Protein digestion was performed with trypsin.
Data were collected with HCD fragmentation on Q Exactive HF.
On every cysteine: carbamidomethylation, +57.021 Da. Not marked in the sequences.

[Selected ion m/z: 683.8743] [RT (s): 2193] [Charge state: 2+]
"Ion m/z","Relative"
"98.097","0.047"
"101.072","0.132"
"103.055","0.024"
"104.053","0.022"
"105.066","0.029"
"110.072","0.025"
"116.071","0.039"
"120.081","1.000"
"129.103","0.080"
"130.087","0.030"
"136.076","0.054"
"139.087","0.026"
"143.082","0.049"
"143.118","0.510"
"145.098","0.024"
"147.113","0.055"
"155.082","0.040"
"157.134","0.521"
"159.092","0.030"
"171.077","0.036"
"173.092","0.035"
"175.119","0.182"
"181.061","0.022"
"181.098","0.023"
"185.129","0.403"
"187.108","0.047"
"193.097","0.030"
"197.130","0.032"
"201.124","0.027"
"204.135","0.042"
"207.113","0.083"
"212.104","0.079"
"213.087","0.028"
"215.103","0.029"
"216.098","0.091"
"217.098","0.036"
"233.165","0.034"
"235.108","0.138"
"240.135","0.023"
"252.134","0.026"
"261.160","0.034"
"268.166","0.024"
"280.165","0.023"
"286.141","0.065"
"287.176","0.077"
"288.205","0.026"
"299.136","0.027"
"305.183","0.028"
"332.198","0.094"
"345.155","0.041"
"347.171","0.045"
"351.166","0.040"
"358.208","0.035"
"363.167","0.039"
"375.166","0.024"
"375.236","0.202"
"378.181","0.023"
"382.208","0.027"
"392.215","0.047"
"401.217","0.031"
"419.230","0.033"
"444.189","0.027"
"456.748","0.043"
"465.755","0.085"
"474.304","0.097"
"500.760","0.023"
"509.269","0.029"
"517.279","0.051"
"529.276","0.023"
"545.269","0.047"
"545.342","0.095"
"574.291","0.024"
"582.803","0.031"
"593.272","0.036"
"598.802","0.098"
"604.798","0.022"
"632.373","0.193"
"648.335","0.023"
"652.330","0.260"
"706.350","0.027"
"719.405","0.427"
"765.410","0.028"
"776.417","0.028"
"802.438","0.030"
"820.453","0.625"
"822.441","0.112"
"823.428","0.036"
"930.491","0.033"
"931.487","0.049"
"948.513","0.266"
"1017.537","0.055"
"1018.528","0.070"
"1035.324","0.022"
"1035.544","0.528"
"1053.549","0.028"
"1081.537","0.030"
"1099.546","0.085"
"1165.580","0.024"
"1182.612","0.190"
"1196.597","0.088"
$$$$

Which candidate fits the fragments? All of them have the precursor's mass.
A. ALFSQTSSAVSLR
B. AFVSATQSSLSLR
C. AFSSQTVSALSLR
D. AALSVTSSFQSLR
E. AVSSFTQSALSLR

Answer: A
Matched ions (b and y): 15 for A, 3 for B, 3 for C, 4 for D and 3 for E.

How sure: confident
Labelled peaks: y1 at 175.119 | y2 at 288.205 | y3 at 375.236 | y4 at 474.304 | y5 at 545.342 | y6 at 632.373 | y7 at 719.405 | y8 at 820.453 | y9 at 948.513 | y10 at 1035.544 | y11 at 1182.612 | b2 at 185.129 | b3 at 332.198 | b4 at 419.230 | b6 at 648.335 | y3-NH3 at 358.208 | y8-H2O at 802.438 | y9-NH3 at 931.487 | y9-H2O^2 at 465.755 | y10-H2O at 1017.537 | y10-H2O^2 at 509.269 | y11-NH3 at 1165.580 | y11-H2O^2 at 582.803 | b4-H2O at 401.217 | b5-H2O at 529.276 | a2 at 157.134 | internal VS at 187.108 | internal SL at 201.124 | internal FS-CO at 207.113 | internal SQ at 216.098 | internal FS-H2O at 217.098 | internal LF-CO at 233.165 | internal FS at 235.108 | internal LF at 261.160 | internal FSQ-H2O at 345.155 | internal FSQ at 363.167 | imm. Q at 101.072 | imm. F at 120.081